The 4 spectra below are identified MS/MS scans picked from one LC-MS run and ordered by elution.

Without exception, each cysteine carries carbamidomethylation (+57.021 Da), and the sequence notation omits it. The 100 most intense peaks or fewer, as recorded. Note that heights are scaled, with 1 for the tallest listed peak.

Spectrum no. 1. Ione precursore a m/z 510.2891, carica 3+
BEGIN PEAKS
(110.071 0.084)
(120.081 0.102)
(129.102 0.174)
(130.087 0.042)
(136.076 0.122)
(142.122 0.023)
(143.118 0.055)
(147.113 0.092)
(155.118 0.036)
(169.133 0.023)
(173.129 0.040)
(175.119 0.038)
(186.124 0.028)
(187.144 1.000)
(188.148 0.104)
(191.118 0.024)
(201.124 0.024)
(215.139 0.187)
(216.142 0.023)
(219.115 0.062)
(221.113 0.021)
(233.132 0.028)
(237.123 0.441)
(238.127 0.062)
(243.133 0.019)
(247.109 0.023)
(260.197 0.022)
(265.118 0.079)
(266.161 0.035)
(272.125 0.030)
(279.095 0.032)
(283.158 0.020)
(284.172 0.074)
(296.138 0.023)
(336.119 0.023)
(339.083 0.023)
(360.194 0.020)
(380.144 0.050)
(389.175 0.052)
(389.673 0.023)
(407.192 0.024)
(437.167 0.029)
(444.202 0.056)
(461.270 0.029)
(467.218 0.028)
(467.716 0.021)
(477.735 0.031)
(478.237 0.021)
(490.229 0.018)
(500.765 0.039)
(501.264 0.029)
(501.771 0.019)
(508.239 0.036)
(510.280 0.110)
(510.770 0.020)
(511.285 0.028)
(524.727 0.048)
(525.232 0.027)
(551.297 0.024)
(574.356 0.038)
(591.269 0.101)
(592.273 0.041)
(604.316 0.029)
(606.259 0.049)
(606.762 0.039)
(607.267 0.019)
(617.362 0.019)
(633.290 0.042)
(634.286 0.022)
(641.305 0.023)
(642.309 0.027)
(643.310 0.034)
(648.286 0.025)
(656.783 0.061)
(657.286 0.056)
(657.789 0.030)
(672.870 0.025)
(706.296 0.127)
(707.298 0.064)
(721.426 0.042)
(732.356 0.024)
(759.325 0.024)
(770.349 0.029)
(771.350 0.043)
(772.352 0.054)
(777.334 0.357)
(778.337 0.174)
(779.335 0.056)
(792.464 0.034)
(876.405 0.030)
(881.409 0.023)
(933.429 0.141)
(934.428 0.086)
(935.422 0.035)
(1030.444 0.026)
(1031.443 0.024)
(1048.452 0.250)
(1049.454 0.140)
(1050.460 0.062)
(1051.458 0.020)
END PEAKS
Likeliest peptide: GKLEHATAFLSNLK (prob. 90%)
Mods: none
Neutral mass: 1527.845 Da
Order not shown by the fragments: G1-K2, L3-H5, A6-T7, S11-N12
Ions assigned: 147.113: y1, 260.197: y2, 461.270: y4, 574.356: y5, 721.426: y6, 792.464: y7, 186.124: b2, 283.158: b5++, 129.102: y1-H2O, 130.087: y1-NH3, 360.194: b7-H2O++, 110.071: immonium H, 120.081: immonium F

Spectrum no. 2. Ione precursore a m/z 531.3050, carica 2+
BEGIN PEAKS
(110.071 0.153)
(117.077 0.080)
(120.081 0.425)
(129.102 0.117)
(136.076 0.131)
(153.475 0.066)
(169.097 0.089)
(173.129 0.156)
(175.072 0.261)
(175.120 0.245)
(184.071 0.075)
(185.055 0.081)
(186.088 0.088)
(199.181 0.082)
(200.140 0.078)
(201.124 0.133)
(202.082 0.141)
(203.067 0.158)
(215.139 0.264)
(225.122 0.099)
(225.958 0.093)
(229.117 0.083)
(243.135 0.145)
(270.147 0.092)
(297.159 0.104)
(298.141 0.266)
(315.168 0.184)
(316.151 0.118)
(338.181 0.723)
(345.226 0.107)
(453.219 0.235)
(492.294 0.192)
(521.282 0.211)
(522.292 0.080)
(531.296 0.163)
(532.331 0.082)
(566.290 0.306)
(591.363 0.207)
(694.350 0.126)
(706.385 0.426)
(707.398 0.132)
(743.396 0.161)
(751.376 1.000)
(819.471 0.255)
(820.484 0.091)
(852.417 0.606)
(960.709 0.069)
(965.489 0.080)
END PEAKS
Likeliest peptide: ELIDVFGIR (prob. 99%)
Mods: none
Neutral mass: 1060.595 Da
Order not shown by the fragments: E1-L2, G7-I8
Ions assigned: 175.120: y1, 345.226: y3, 492.294: y4, 591.363: y5, 706.385: y6, 819.471: y7, 243.135: b2, 225.122: b2-H2O, 215.139: a2, 120.081: immonium F

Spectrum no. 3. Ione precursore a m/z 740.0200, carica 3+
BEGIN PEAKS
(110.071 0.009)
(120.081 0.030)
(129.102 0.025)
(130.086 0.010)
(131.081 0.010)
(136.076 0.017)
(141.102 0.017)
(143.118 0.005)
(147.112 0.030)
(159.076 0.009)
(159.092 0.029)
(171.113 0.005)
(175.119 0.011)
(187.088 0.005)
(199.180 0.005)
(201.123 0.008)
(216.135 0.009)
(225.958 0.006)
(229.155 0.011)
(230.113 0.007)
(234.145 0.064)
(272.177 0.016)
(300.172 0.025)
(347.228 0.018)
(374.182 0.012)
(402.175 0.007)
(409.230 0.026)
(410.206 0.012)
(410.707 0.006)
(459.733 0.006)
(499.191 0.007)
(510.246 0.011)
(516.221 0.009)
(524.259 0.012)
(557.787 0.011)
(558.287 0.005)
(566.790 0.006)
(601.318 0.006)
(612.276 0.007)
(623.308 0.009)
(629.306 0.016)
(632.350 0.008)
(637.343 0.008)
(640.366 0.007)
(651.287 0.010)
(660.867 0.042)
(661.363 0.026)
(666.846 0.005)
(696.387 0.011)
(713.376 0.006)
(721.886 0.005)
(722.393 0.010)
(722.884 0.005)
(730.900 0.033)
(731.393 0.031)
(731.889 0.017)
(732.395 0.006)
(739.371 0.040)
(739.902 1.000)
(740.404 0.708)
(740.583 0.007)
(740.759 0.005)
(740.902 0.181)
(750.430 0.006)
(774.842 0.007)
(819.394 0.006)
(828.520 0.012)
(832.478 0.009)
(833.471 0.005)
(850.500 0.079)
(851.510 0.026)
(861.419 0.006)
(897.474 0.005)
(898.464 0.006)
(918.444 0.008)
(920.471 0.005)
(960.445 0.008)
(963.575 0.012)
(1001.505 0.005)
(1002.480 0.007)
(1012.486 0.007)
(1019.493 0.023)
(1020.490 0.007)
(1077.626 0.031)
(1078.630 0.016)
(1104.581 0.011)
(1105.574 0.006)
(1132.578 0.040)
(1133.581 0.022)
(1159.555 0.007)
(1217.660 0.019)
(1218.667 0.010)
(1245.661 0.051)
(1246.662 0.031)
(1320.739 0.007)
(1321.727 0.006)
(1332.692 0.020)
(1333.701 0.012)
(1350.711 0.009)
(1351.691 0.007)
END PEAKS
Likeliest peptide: LWLEQTGCAFDM[+15.9949]LLDPHR (prob. 99%)
Mods: oxidation on M12
Neutral mass: 2217.038 Da
Order not shown by the fragments: L1-W2, L3-Q5, T6-A9, P16-H17
Ions assigned: 175.119: y1, 409.230: y3, 524.259: y4, 637.343: y5, 750.430: y6, 897.474: y7, 1012.486: y8, 1159.555: y9, 774.842: y13++, 300.172: b2, 272.177: a2, 110.071: immonium H, 120.081: immonium F, 159.092: immonium W

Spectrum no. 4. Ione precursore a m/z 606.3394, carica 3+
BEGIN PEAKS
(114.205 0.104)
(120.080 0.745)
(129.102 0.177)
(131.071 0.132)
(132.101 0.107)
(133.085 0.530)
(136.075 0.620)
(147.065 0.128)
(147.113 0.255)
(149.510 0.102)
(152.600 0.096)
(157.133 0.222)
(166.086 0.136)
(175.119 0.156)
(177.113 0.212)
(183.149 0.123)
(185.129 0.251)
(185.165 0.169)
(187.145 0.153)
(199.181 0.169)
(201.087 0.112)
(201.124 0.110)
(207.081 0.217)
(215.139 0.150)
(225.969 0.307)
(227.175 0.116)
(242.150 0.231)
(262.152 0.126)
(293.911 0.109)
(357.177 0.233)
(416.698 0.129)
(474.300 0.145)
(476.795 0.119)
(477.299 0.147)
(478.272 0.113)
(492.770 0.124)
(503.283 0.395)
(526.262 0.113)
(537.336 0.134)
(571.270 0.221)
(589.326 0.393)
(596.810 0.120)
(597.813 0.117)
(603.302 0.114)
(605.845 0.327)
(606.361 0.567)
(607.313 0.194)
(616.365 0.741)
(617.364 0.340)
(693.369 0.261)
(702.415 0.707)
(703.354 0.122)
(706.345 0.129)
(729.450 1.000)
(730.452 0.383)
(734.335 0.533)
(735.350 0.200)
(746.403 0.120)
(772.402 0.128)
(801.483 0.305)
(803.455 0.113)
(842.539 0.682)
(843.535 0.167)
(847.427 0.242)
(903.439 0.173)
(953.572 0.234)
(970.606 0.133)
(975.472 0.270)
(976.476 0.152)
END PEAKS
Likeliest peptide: LAEADAYLQILIDQLK (prob. 99%)
Mods: none
Neutral mass: 1815.996 Da
Order not shown by the fragments: L1-A2, E3-A6, D13-L15
Ions assigned: 147.113: y1, 503.283: y4, 616.365: y5, 729.450: y6, 842.539: y7, 970.606: y8, 185.129: b2, 571.270: b6, 734.335: b7, 847.427: b8, 975.472: b9, 129.102: y1-H2O, 953.572: y8-NH3, 476.795: y8-H2O++, 157.133: a2, 706.345: a7, 199.181: int IL-CO, 201.087: int AE, 227.175: int IL, 242.150: int LQ, 357.177: int IDQ, 136.075: immonium Y, 617.364: y5 isotope, 730.452: y6 isotope, 843.535: y7 isotope, 976.476: b9 isotope

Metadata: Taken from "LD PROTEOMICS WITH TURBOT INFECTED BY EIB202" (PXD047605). The biological material was derived from Scophthalmus maximus. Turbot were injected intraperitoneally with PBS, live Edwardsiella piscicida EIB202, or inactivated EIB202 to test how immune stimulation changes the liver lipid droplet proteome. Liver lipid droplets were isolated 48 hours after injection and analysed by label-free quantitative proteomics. Experimental condition: material: liver lipid droplets; time: 48 hours post-injection; treatment: PBS injection (control). Cleavage enzyme: trypsin. The mass spectrometer used was Q Exactive HF, with HCD as the fragmentation method.